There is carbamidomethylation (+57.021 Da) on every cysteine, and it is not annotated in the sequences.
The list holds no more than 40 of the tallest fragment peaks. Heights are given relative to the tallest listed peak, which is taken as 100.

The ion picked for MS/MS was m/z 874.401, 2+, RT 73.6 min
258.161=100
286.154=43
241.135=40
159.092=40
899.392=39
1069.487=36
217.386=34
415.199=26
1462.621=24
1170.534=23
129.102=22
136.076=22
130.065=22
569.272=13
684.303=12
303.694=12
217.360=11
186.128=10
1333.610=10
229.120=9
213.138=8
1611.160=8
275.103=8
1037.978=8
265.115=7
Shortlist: {"WVEYTGLSQDMYQK": "very high"}
Modifications: none; Formula: C79H114N18O25S; Theoretical neutral mass: 1746.7923 Da; Matched intensity: 68%; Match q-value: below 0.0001
Ion assignments:
258.161=100 [a2]
286.154=43 [b2]
241.135=40 [n/a]
159.092=40 [imm(W)]
899.392=39 [y7]
1069.487=36 [y9]
217.386=34 [n/a]
415.199=26 [b3]
1462.621=24 [n/a]
1170.534=23 [y10]
129.102=22 [y1-H2O]
136.076=22 [imm(Y)]
130.065=22 [n/a]
569.272=13 [y4]
684.303=12 [y5]
303.694=12 [n/a]
217.360=11 [n/a]
186.128=10 [n/a]
1333.610=10 [y11]
229.120=9 [int. VE]
213.138=8 [n/a]
1611.160=8 [n/a]
275.103=8 [n/a]
1037.978=8 [n/a]
265.115=7 [int. YT]

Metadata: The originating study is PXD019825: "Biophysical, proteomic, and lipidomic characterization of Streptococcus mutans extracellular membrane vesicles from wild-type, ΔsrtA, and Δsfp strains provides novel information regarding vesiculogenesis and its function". Sample source (organism): Streptococcus mutans serotype C. Sample details: material: cytoplasmic membrane; medium: Terleckyj defined medium; genotype: sfp deletion. The peptides result from digestion with trypsin. Source instrument: Q Exactive HF.